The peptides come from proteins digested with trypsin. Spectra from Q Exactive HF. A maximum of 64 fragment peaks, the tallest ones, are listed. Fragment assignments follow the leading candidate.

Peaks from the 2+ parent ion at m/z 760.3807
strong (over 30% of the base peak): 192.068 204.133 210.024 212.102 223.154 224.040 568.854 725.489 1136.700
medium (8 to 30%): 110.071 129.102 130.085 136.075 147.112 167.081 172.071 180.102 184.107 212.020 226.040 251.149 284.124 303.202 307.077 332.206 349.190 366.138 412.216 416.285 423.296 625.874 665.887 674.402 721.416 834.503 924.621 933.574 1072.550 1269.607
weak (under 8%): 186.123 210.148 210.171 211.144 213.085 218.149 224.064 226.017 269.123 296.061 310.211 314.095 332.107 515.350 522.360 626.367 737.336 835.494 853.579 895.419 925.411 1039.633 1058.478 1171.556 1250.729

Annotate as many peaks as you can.
147.112 = y1+, 218.149 = y2+, 349.190 = y3+, 1269.607 = y11+, 251.149 = b2+, 895.419 = b8+, 1058.478 = b9+, 1171.556 = b10+, 129.102 = y1-H2O+, 130.085 = y1-NH3+, 332.206 = b3-H2O+, 223.154 = a2+, 110.071 = imm. H, 136.075 = imm. Y

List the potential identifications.
* HIVQSSQDYLMAK [very strong, 99%]
Likely also present: GNPNPDAKPIVLVGK/2 at m/z 759.93, with 172.071 = b2+, 204.133 = y2+, 269.123 = b3+, 303.202 = y3+, 416.285 = y4+, 515.350 = y5+, 725.489 = y7+, 853.579 = y8+, 924.621 = y9+, 1136.700 = y11+